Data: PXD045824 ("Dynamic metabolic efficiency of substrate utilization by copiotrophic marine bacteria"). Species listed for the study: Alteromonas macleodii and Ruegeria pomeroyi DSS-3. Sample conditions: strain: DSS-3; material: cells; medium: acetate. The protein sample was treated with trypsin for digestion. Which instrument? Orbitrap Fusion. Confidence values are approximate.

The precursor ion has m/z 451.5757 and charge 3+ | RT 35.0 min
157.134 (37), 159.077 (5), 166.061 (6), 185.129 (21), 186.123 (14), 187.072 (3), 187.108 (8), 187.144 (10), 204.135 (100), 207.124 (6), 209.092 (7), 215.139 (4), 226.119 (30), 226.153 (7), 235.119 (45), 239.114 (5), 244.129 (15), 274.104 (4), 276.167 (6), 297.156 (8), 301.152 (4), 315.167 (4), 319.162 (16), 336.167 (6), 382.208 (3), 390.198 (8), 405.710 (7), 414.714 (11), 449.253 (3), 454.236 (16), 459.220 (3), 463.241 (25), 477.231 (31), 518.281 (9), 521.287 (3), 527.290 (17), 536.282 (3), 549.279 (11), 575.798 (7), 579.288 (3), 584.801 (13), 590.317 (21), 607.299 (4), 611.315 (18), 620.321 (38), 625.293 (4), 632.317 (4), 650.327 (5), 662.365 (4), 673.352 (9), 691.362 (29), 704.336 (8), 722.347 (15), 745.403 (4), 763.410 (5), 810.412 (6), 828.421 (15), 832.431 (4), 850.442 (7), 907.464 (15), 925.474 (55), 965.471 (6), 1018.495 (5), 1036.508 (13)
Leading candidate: IADKPHTLSADGK (very high, 99%)
Calculated monoisotopic mass: 1351.7096 Da; Mass error: -3.2 ppm; Explained intensity: 82%; Backbone bonds with an ion: 11 of 12; Observed mass: 1351.705 Da; Residues the ladder does not order: G12-K13
Identified fragments:
157.134 37 a2
159.077 5 internal SA
166.061 6 ?
185.129 21 b2
186.123 14 y2-H2O
187.072 3 internal AD
187.108 8 y2-NH3
187.144 10 internal TL-CO
204.135 100 y2
207.124 6 internal PH-CO
209.092 7 ?
215.139 4 internal TL
226.119 30 ?
226.153 7 internal KP
235.119 45 internal PH
239.114 5 internal HT
244.129 15 internal DK
274.104 4 internal SAD
276.167 6 ?
297.156 8 ?
301.152 4 y3-H2O
315.167 4 internal ADK
319.162 16 y3
336.167 6 internal PHT
382.208 3 b7^2+
390.198 8 y4
405.710 7 y8-H2O^2+
414.714 11 y8^2+
449.253 3 internal PHTL
454.236 16 y9-H2O^2+
459.220 3 y5-H2O
463.241 25 y9^2+
477.231 31 y5
518.281 9 y10-H2O^2+
521.287 3 ?
527.290 17 y10^2+
536.282 3 internal PHTLS
549.279 11 ?
575.798 7 y11-H2O^2+
579.288 3 ?
584.801 13 y11^2+
590.317 21 y6
607.299 4 ?
611.315 18 y12-H2O^2+
620.321 38 y12^2+
625.293 4 ?
632.317 4 ?
650.327 5 ?
662.365 4 b6
673.352 9 y7-H2O
691.362 29 y7
704.336 8 ?
722.347 15 ?
745.403 4 b7-H2O
763.410 5 b7
810.412 6 y8-H2O
828.421 15 y8
832.431 4 ?
850.442 7 ?
907.464 15 y9-H2O
925.474 55 y9
965.471 6 ?
1018.495 5 ?
1036.508 13 ?